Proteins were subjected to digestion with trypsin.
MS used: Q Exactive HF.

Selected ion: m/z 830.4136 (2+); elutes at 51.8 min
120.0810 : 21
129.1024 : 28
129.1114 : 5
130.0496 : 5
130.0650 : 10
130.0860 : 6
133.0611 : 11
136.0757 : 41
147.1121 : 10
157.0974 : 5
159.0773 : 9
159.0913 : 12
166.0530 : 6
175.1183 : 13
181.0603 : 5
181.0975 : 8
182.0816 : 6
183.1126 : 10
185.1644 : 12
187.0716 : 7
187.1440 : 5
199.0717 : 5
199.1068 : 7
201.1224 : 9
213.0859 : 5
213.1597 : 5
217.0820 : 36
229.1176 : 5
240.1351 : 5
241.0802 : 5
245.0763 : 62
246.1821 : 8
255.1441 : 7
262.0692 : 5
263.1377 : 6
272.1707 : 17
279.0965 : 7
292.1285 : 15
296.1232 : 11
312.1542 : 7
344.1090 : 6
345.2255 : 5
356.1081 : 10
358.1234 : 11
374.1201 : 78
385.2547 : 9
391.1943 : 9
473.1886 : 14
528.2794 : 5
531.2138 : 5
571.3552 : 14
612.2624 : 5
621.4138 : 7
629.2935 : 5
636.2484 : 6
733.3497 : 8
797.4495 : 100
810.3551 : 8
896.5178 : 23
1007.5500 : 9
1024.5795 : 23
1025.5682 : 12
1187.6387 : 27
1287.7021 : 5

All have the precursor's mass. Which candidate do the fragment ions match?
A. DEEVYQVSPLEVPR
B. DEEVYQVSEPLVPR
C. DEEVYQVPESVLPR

DEEVYQVPESVLPR, option C. b and y ions matched in the spectrum: 10 for A, 10 for B and 12 for C.

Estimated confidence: very strong
Fragment matches:
- 129.1114: Imm-R
- 136.0757: Imm-Y
- 175.1183: y1
- 185.1644: int. VL-CO
- 201.1224: int. EV-CO
- 213.1597: int. VL
- 217.0820: a2
- 229.1176: int. EV
- 245.0763: b2
- 255.1441: y2-NH3
- 263.1377: int. VY
- 272.1707: y2
- 292.1285: int. YQ
- 356.1081: b3-H2O
- 374.1201: b3
- 385.2547: y3
- 391.1943: int. VYQ
- 473.1886: b4
- 571.3552: y5
- 636.2484: b5
- 797.4495: y7
- 896.5178: y8
- 1007.5500: y9-NH3
- 1024.5795: y9
- 1187.6387: y10